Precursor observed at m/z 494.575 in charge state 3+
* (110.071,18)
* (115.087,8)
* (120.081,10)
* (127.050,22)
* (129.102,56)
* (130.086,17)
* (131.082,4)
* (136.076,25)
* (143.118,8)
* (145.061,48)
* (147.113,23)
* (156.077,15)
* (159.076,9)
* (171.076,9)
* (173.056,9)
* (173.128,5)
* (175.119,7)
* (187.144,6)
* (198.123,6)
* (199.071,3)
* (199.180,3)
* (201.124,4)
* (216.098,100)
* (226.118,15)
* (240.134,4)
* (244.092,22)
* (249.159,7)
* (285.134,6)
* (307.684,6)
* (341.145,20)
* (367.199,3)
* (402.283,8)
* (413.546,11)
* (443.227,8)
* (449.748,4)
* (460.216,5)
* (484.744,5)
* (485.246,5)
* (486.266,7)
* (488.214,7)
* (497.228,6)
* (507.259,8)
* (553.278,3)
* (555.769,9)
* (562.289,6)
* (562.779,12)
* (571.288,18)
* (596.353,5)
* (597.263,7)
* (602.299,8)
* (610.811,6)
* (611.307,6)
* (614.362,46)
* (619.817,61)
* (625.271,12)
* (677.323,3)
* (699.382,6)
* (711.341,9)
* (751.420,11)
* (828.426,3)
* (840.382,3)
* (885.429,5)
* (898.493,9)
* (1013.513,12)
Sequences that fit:
- (cam)-DAPQDFHPDRVK - fairly high
PTMs: carbamidomethylation on the N-terminus
Monoisotopic mass: 1480.7059 Da
Bond coverage: 9 of 11
Source protein: Filamin-A (FLNA, P21333)
Residues: 665-676
Taxon: Homo sapiens
Observed mass: 1480.703 Da
Order not shown by the fragments: P8-D9, R10-V11
Peak labels: 110.071 is H immonium | 120.081 is F immonium | 129.102 is y1-H2O | 130.086 is y1-NH3 | 145.061 is a1 | 147.113 is y1 | 173.056 is b1 | 198.123 is int. PQ-CO | 216.098 is a2 | 226.118 is int. PQ | 244.092 is b2 | 285.134 is int. FH | 307.684 is y5^2+ | 341.145 is b3 | 402.283 is y3 | 413.546 is y10^3+ | 449.748 is y7^2+ | 488.214 is int. PQDF | 507.259 is y8^2+ | 562.289 is y9-H2O^2+ | 562.779 is y9-NH3^2+ | 571.288 is y9^2+ | 596.353 is y5-H2O | 610.811 is y10-H2O^2+ | 611.307 is y10-NH3^2+ | 614.362 is y5 | 619.817 is y10^2+ | 625.271 is int. PQDFH | 751.420 is y6 | 898.493 is y7 | 1013.513 is y8

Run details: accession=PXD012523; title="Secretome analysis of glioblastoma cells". The biological source of the sample is Homo sapiens. The protease here was trypsin. Mass spectrometer: Q Exactive. Fragmentation method: HCD.